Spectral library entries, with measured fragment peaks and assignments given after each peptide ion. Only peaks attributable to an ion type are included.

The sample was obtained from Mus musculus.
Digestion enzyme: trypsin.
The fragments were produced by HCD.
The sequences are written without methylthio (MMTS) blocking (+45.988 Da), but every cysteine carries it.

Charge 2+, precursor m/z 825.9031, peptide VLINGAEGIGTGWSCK
147.113 (rel. 5) (y1)
159.092 (rel. 4) (immonium W)
172.072 (rel. 6) (internal-NG)
185.165 (rel. 67) (a2)
199.181 (rel. 7) (internal-LI-CO)
200.139 (rel. 4) (internal-IN-CO)
213.160 (rel. 100) (b2)
227.175 (rel. 5) (internal-LI)
228.134 (rel. 14) (internal-IN)
243.109 (rel. 11) (internal-NGA)
285.156 (rel. 9) (internal-ING)
296.110 (rel. 10) (y2)
326.244 (rel. 10) (b3)
341.218 (rel. 6) (internal-LIN)
356.193 (rel. 5) (internal-INGA)
372.152 (rel. 7) (internal-NGAE)
383.142 (rel. 27) (y3)
423.260 (rel. 3) (b4-NH3)
440.286 (rel. 4) (b4)
480.281 (rel. 6) (b5-NH3)
551.319 (rel. 3) (b6-NH3)
569.222 (rel. 11) (y4)
626.243 (rel. 27) (y5)
727.290 (rel. 15) (y6)
766.303 (rel. 5) (y7-H2O)
784.312 (rel. 90) (y7)
897.396 (rel. 16) (y8)
936.406 (rel. 4) (y9-H2O)
954.417 (rel. 67) (y9)
1065.449 (rel. 14) (y10-H2O)
1083.460 (rel. 47) (y10)
1154.497 (rel. 20) (y11)
1193.506 (rel. 5) (y12-H2O)
1211.519 (rel. 52) (y12)
1307.549 (rel. 5) (y13-H2O)
1308.540 (rel. 16) (y13-NH3)
1325.561 (rel. 67) (y13)
1421.623 (rel. 9) (y14-NH3)
1438.645 (rel. 23) (y14)
ID confidence: almost certain, 99%

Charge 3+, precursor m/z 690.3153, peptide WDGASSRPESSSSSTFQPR
159.092 (rel. 37) (immonium W)
175.071 (rel. 1) (internal-SS)
175.119 (rel. 3) (y1)
255.145 (rel. 4) (y2-NH3)
272.172 (rel. 7) (y2)
274.119 (rel. 4) (a2)
302.114 (rel. 8) (b2)
359.134 (rel. 6) (b3)
400.232 (rel. 2) (y3)
547.300 (rel. 10) (y4)
648.345 (rel. 10) (y5)
684.641 (rel. 10) (precursor-NH3^3+)
733.356 (rel. 4) (y13^2+)
735.376 (rel. 12) (y6)
743.315 (rel. 6) (b7-NH3)
776.872 (rel. 11) (y14^2+)
811.389 (rel. 1) (y15-H2O^2+)
820.388 (rel. 40) (y15^2+)
822.411 (rel. 12) (y7)
855.905 (rel. 11) (y16^2+)
875.414 (rel. 4) (y17-H2O^2+)
884.417 (rel. 100) (y17^2+)
909.441 (rel. 7) (y8)
932.927 (rel. 9) (y18-H2O^2+)
941.930 (rel. 69) (y18^2+)
996.481 (rel. 4) (y9)
1056.431 (rel. 3) (b10-NH3)
1083.511 (rel. 4) (y10)
1143.470 (rel. 1) (b11-NH3)
1230.506 (rel. 1) (b12-NH3)
1309.604 (rel. 5) (y12)
ID confidence: almost certain, 99%

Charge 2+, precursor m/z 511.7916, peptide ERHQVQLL
72.081 (rel. 14) (immonium V)
84.045 (rel. 13) (immonium E-H2O)
86.097 (rel. 64) (immonium L/I)
101.071 (rel. 32) (immonium Q)
102.055 (rel. 8) (a1)
110.071 (rel. 12) (immonium H)
132.102 (rel. 12) (y1)
228.134 (rel. 8) (internal-QV)
242.150 (rel. 5) (internal-QL)
245.186 (rel. 15) (y2)
276.137 (rel. 15) (b4^2+)
286.151 (rel. 8) (b2)
325.671 (rel. 13) (b5^2+)
355.233 (rel. 6) (y3-H2O)
380.695 (rel. 18) (b6-H2O^2+)
389.700 (rel. 100) (b6^2+)
423.209 (rel. 6) (b3)
437.732 (rel. 5) (b7-NH3^2+)
446.243 (rel. 17) (b7^2+)
551.268 (rel. 13) (b4)
622.343 (rel. 12) (a5)
632.328 (rel. 4) (b5-H2O)
650.337 (rel. 33) (b5)
778.394 (rel. 29) (b6)
ID confidence: almost certain, 98%

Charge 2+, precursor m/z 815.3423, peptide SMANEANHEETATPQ
130.050 (rel. 3) (y1-NH3)
147.076 (rel. 15) (y1)
191.085 (rel. 2) (a2)
199.108 (rel. 2) (internal-TP)
219.079 (rel. 2) (b2)
227.102 (rel. 5) (y2-NH3)
244.129 (rel. 100) (y2)
345.176 (rel. 7) (y3)
806.341 (rel. 2) (precursor-H2O^2+)
827.347 (rel. 2) (a8)
855.339 (rel. 4) (b8)
984.383 (rel. 5) (b9)
1113.426 (rel. 7) (b10)
1196.459 (rel. 3) (b11-H2O)
1214.478 (rel. 4) (b11)
1267.497 (rel. 5) (b12-H2O)
1285.512 (rel. 8) (b12)
1358.570 (rel. 2) (a13)
1368.549 (rel. 20) (b13-H2O)
1386.559 (rel. 15) (b13)
ID confidence: almost certain, 99%

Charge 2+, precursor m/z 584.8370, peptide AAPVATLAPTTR
86.097 (rel. 100) (immonium L/I)
115.087 (rel. 5) (a2)
175.119 (rel. 15) (y1)
240.134 (rel. 10) (b3)
268.165 (rel. 22) (internal-APV)
474.267 (rel. 18) (y4)
504.796 (rel. 11) (y10-H2O^2+)
513.800 (rel. 16) (y10^2+)
545.302 (rel. 28) (y5)
658.388 (rel. 17) (y6)
759.435 (rel. 30) (y7)
830.472 (rel. 57) (y8)
929.544 (rel. 5) (y9)
ID confidence: almost certain, 99%